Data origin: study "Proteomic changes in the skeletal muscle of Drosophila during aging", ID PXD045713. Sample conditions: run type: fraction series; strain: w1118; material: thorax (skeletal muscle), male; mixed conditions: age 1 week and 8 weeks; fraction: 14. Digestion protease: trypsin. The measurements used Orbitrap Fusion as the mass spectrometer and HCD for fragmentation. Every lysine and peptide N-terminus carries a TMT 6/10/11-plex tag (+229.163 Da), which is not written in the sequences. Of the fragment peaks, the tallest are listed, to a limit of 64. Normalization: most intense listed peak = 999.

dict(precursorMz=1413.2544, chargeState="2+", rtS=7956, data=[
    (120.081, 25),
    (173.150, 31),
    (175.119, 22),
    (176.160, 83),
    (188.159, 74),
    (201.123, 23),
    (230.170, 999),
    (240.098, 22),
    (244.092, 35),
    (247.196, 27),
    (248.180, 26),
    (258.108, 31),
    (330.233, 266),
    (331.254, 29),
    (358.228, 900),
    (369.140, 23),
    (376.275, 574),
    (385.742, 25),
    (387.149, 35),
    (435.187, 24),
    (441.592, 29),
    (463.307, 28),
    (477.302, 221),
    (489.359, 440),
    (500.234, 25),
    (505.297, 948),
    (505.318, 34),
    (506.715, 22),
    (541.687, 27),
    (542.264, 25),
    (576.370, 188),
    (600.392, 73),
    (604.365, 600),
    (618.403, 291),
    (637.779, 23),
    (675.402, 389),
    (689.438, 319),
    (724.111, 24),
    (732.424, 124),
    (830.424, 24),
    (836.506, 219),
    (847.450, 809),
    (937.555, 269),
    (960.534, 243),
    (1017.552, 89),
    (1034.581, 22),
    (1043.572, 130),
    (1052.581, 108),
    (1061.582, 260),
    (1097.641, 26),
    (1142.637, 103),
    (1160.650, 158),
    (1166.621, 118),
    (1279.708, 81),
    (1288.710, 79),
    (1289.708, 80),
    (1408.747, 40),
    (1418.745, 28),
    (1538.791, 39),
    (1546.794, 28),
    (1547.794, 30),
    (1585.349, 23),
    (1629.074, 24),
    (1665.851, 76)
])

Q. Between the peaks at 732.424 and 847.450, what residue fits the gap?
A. The difference is 115.026, which corresponds to aspartate (D), residue mass 115.027.

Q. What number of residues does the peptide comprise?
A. 21 residues.

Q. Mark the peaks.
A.
ion	m/z
y1	376.275
y2	489.359
y3	618.403
y4	689.438
y5	836.506
y6	937.555
y7	1052.581
y8	1166.621
y9	1279.708
y10	1408.747
y12	1665.851
b1	358.228
b2	505.297
b3	604.365
b4	675.402
b5	732.424
b6	847.450
b7	960.534
b8	1061.582
b9	1160.650
b10	1288.710
b12	1546.794
y3-H2O	600.392
b6-NH3	830.424
b8-H2O	1043.572
b9-H2O	1142.637
a1	330.233
a2	477.302
a3	576.370
internal TV	201.123
internal QE-H2O	240.098
internal AGD	244.092
internal QE	258.108
internal QEE-H2O	369.140
internal QEE	387.149
internal DTFA	435.187
internal QEEL	500.234
imm(F)	120.081
tag ion	230.170
b10 iso1	1289.708
b12 iso1	1547.794

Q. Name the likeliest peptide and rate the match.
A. QFVAGDLTVQEELNDTFAELK (0.99)

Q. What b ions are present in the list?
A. b1, b2, b3, b4, b5, b6, b7, b8, b9, b10 and b12.

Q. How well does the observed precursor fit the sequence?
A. theoretical_mz=1413.2523; error=+1.5 ppm.

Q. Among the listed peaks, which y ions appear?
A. y1, y2, y3, y4, y5, y6, y7, y8, y9, y10 and y12.